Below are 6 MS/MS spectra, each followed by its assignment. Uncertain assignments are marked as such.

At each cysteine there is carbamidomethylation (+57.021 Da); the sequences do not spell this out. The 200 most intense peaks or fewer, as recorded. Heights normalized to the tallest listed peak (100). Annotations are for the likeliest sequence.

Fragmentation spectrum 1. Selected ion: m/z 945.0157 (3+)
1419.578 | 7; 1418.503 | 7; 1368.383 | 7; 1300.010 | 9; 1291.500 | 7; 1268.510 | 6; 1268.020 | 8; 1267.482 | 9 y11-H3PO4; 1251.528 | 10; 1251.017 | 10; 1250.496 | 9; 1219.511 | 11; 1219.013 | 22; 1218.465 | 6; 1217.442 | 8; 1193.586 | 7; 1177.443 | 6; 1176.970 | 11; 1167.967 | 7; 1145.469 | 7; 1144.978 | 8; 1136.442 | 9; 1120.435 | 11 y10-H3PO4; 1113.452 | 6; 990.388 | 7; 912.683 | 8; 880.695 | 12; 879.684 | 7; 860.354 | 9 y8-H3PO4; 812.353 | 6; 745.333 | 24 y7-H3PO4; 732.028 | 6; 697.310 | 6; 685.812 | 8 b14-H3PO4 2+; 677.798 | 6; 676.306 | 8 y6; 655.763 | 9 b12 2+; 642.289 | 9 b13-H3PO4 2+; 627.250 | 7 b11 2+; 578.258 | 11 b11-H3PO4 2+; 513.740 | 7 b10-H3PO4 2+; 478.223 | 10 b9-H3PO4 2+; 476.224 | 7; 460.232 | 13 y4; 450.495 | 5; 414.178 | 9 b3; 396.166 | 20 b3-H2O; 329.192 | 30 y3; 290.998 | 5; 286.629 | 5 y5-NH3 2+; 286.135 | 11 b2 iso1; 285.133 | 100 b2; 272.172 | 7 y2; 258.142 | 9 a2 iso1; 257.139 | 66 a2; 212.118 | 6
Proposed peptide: HFES(+79.97)TGRASAEGASM(+15.99)MEDS(+79.97)SEMGPR
Estimated probability: 35%
Next best: HFESTGRAS(+79.97)AEGASM(+15.99)MEDS(+79.97)SEMGPR [35%]; HFEST(+79.97)GRASAEGASM(+15.99)MEDS(+79.97)SEMGPR [10%]; HFES(+79.97)TGRASAEGASM(+15.99)MEDSS(+79.97)EMGPR [5%]
The site of the modification is ambiguous.

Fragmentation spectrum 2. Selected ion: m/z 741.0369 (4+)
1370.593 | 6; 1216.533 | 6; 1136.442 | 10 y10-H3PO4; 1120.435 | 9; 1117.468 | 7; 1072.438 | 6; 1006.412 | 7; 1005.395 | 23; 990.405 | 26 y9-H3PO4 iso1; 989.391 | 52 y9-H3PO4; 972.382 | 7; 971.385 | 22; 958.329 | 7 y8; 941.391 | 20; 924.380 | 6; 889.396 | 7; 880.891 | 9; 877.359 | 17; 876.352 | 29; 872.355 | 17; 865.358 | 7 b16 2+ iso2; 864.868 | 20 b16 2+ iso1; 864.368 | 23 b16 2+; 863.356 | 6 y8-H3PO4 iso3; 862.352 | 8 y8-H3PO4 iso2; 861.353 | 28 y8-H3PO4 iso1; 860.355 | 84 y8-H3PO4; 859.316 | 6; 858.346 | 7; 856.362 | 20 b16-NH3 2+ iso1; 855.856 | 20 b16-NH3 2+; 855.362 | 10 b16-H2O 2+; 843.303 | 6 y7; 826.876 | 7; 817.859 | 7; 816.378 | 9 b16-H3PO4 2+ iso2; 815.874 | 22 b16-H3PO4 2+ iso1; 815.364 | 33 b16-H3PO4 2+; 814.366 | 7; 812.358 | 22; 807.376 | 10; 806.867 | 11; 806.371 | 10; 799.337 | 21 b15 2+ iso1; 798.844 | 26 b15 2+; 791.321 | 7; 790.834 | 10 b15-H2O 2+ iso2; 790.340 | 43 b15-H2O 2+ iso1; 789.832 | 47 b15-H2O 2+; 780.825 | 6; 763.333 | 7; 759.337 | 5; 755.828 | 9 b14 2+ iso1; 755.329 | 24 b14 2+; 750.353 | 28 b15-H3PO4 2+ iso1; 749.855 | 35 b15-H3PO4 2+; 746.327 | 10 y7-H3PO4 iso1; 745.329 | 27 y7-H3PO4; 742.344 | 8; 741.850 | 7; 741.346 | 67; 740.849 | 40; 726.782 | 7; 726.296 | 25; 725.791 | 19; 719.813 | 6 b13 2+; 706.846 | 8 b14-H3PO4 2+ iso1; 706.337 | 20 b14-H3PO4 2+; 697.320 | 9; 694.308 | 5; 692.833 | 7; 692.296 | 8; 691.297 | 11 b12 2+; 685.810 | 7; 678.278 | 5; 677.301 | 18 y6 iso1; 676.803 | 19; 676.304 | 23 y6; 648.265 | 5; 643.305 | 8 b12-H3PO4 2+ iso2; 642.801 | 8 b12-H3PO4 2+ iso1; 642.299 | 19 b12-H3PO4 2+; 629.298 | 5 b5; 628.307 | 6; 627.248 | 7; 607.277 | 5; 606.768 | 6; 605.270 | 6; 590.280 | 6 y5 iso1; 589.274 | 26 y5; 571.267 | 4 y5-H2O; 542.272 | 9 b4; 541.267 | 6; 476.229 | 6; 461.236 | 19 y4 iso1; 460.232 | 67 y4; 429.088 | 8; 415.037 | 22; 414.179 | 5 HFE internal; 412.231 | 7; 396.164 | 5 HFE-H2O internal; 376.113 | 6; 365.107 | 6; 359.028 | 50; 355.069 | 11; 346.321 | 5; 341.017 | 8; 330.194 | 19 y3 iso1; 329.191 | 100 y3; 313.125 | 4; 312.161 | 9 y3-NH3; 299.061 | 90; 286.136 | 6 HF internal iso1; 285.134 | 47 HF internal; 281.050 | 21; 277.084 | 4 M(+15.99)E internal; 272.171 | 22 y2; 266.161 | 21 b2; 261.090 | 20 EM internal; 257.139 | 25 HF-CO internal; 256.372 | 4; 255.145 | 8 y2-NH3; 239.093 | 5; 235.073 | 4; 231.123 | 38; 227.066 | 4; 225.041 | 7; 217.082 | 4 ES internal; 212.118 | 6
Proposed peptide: KHFESTGRAS(+79.97)AEGASMM(+15.99)EDS(+79.97)SEMGPR
Estimated probability: 65%
Next best: KHFEST(+79.97)GRASAEGASMM(+15.99)EDS(+79.97)SEMGPR [15%]; KHFES(+79.97)TGRASAEGASMM(+15.99)EDS(+79.97)SEMGPR [10%]
The site of the modification is ambiguous.

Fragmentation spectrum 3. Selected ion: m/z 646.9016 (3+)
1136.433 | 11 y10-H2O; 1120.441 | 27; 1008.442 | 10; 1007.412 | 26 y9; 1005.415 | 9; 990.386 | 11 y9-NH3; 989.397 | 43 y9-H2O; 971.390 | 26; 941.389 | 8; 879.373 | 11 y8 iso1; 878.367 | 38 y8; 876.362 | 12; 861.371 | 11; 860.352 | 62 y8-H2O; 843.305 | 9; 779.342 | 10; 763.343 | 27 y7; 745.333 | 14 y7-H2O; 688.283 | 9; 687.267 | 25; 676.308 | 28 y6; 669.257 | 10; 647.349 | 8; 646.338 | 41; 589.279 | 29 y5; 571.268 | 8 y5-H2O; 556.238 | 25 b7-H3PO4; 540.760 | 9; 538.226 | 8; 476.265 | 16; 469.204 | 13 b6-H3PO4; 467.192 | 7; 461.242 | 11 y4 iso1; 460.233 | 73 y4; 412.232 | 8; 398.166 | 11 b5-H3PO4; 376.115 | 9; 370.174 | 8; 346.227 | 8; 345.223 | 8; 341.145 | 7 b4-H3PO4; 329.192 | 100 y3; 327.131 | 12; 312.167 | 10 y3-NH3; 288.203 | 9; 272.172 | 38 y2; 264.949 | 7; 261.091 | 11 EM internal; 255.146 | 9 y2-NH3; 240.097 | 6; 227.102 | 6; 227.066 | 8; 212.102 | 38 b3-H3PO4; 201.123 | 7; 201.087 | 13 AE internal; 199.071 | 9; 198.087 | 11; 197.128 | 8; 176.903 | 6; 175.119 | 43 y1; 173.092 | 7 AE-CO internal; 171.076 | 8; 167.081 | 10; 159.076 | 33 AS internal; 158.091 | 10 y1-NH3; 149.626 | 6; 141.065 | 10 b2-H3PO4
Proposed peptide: AS(+79.97)AEGASMM(+15.99)EDSSEMGPR
Estimated probability: 50%
Next best: ASAEGAS(+79.97)MM(+15.99)EDSSEMGPR [35%]; AS(+79.97)AEGASM(+15.99)MEDSSEMGPR [10%]
The site of the modification is ambiguous.

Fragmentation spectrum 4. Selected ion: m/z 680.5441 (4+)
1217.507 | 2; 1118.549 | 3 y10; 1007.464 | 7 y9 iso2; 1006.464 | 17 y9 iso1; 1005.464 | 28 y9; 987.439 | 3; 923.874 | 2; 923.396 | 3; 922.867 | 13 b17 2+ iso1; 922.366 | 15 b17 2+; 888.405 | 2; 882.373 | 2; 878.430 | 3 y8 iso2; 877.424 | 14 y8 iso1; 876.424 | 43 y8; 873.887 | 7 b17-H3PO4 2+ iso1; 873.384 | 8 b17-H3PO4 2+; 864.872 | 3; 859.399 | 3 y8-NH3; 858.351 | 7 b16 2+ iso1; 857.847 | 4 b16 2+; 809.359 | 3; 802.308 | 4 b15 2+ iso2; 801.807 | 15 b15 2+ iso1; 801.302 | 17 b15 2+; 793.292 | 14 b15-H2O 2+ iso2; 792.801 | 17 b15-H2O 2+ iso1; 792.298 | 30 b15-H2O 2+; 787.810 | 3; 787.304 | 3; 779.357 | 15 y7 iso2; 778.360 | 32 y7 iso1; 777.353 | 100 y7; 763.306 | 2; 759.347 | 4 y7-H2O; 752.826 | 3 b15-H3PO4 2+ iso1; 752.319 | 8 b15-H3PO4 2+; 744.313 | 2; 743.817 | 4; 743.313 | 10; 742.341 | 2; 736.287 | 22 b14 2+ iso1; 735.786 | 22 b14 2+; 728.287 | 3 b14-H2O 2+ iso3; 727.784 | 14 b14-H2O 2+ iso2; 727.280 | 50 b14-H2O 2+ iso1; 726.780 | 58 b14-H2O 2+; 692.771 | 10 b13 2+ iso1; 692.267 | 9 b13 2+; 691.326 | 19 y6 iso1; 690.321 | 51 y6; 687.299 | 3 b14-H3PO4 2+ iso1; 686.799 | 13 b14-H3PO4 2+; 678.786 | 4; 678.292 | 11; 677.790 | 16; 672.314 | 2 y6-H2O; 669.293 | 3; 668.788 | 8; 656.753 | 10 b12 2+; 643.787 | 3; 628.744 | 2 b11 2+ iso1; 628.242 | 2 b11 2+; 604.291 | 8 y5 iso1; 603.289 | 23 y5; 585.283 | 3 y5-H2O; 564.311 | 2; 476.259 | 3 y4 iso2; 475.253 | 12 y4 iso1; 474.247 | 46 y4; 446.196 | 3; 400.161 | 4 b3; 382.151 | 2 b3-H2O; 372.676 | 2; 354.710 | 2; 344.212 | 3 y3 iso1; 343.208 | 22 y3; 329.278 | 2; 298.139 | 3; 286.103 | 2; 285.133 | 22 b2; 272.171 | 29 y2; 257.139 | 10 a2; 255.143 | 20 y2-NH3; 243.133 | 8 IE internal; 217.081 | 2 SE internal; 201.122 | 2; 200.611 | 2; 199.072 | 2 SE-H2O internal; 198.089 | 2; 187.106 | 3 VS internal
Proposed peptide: HFDSTGRSS(+79.97)AEGASMIEVSSEMAPR
Estimated probability: 55%
Next best: HFDS(+79.97)TGRSSAEGASMIEVSSEMAPR [20%]; HFDSTGRS(+79.97)SAEGASMIEVSSEMAPR [15%]; HFDST(+79.97)GRSSAEGASMIEVSSEMAPR [5%]
The site of the modification is ambiguous.

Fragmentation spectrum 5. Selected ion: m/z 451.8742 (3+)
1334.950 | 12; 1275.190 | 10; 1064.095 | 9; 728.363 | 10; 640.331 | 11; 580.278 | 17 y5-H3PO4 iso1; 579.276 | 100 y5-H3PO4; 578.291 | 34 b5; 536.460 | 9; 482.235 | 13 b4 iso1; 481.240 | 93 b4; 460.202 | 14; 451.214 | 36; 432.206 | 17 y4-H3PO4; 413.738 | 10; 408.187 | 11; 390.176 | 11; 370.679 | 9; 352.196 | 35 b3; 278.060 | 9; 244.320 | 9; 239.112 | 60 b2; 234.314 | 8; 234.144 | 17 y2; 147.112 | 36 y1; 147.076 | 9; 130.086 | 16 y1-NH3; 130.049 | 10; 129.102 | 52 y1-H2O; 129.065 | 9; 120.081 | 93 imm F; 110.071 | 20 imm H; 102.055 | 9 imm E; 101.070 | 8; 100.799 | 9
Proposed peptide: THIEPVFS(+79.97)ESK
Estimated probability: 98%

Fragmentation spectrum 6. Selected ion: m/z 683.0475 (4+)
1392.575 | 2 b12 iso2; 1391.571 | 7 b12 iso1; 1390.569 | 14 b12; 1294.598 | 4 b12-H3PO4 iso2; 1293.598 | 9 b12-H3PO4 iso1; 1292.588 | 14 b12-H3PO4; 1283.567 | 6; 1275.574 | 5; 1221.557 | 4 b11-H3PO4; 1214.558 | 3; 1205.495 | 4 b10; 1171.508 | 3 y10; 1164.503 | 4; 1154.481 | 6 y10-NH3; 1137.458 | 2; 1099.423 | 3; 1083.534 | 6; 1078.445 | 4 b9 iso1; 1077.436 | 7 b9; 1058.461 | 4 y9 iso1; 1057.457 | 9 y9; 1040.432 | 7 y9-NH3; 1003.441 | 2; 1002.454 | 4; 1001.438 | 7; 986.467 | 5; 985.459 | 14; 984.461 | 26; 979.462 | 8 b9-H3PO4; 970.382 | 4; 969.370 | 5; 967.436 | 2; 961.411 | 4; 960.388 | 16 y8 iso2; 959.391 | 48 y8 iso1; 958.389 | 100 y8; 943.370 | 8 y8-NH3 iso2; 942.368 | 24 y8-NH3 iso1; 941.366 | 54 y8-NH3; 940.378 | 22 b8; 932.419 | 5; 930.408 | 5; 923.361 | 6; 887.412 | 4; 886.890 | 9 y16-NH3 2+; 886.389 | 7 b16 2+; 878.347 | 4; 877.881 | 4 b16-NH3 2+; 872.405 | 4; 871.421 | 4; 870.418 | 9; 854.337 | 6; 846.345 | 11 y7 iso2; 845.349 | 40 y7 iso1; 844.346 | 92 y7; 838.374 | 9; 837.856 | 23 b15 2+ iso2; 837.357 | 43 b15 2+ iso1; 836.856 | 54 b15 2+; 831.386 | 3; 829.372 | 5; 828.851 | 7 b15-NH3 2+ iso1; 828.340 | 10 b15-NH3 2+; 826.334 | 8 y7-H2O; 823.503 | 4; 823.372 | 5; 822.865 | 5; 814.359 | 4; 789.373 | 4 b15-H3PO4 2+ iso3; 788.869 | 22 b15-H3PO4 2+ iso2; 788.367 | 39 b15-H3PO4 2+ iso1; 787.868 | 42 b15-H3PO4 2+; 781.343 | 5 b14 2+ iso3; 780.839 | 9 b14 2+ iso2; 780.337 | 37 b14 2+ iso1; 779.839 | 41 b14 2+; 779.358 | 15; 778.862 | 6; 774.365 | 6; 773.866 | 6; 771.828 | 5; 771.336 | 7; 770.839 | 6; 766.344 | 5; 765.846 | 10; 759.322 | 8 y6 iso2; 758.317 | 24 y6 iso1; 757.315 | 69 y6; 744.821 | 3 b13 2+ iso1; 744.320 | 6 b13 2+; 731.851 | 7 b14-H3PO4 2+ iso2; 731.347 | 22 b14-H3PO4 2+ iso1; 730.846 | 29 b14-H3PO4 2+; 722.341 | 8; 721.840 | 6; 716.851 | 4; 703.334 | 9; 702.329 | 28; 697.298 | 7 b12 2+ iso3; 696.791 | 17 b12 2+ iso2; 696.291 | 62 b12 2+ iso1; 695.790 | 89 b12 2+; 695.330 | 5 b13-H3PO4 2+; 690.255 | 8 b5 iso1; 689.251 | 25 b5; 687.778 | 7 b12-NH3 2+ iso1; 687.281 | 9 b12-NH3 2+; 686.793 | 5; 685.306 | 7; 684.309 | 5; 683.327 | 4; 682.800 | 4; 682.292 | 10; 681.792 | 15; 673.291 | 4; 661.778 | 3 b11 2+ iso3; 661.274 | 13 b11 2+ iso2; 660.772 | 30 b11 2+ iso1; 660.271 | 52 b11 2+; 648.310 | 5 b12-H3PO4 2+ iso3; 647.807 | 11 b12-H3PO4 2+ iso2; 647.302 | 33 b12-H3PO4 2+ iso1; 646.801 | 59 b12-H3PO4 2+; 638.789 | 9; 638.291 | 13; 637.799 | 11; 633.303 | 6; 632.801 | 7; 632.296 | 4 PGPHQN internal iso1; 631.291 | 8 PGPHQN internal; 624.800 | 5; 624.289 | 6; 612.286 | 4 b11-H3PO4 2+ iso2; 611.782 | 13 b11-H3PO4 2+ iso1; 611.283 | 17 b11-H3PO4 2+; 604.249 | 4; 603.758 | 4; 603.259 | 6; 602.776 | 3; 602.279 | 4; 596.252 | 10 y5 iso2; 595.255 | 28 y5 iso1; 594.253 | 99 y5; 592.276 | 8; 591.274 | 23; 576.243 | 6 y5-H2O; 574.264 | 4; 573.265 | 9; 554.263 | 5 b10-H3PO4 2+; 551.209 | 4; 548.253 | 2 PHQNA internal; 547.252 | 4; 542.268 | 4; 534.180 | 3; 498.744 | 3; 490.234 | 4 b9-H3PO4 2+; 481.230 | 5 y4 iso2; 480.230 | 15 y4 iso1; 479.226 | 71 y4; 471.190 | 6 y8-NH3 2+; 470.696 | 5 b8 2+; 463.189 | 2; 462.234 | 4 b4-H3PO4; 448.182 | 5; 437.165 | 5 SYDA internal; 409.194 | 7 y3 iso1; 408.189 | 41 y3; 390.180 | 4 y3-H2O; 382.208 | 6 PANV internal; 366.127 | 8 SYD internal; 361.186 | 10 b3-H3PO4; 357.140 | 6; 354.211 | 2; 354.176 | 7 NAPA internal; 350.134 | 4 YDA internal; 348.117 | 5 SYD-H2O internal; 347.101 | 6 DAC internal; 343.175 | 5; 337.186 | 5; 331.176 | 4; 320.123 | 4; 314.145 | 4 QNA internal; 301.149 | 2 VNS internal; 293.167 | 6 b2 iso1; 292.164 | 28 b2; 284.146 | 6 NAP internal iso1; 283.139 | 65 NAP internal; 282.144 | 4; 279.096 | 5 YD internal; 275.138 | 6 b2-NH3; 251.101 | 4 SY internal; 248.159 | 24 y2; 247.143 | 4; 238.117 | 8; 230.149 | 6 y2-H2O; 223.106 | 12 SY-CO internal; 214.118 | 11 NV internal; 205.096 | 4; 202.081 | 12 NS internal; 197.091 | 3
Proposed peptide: KYS(+79.97)TEPGPHQNAPANVNSYDACTK
Estimated probability: 80%
Next best: KYST(+79.97)EPGPHQNAPANVNSYDACTK [20%]
The site of the modification is ambiguous.

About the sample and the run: Sample organism: Xenopus tropicalis. What were the spectra measured on? LTQ Orbitrap Elite.